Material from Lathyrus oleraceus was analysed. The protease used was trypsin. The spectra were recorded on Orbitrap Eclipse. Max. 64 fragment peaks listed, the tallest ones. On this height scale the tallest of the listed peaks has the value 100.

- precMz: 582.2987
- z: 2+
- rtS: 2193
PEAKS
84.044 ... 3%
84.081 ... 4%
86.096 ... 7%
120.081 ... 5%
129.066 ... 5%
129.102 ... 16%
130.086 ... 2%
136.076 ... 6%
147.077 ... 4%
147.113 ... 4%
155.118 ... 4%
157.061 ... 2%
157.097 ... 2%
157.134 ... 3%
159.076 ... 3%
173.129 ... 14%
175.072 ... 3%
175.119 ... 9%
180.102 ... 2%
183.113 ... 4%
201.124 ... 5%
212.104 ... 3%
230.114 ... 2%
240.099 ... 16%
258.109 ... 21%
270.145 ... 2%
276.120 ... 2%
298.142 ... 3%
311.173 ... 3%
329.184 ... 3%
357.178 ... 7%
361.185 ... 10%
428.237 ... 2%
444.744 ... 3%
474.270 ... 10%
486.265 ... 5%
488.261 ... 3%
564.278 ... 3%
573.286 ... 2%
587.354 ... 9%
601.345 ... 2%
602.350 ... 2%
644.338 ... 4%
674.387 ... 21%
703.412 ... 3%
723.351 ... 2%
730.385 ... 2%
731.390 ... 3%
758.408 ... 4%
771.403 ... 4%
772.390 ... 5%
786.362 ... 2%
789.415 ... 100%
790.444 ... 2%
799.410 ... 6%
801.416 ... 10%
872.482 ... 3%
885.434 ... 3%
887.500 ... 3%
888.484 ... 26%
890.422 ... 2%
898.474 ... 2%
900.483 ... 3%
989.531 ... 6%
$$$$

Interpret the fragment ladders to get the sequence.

Precursor (2+) at m/z 582.2987: neutral mass 1162.583 Da.

y-ion ladder, read starting at the C-terminus, from H2O plus a proton (19.018):
y1 175.119: +156.101 = R
y? 361.185: +186.066 = a gap (could be W, or A + D, or E + G, in either order)
y? 474.270: +113.085 = L/I
y? 587.354: +113.084 = L/I
y? 674.387: +87.033 = S
y? 789.415: +115.028 = maybe D
y? 888.484: +99.069 = V
y? 989.531: +101.047 = T
Last y ion to whole peptide (MH+): 174.06 = maybe S + S

b series (read from the N-terminus; start 1.007, a proton):
b2 175.072: +174.065 = maybe S + S
b3 276.120: +101.048 = T

From these steps alone: <gap 174.065>TV<gap 115.028>SLL<gap 186.066>R. Mass does not tell L from I, so L stands for either.

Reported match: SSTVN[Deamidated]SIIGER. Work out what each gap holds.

The gap of 174.065 is SS, calculated 174.064.
The gap of 115.028 is N[Deamidated], calculated 115.027.
The gap of 186.066 is GE, calculated 186.064.
Peptide mass: 1162.583 Da (calculated).

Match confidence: 0.99
Assigned peaks:
84.04,immonium E-H2O
86.10,immonium L/I
147.08,a2
157.06,b2-H2O
173.13,internal TV-CO
175.07,b2
175.12,y1
183.11,internal TV-H2O
201.12,internal TV
258.11,b3-H2O
276.12,b3
329.18,y6-NH3 2+
357.18,b4-H2O
361.19,y3
444.74,y8 2+
474.27,y4
486.27,y9-H2O 2+
587.35,y5
674.39,y6
771.40,y7-H2O
772.39,y7-NH3
789.42,y7
888.48,y8
989.53,y9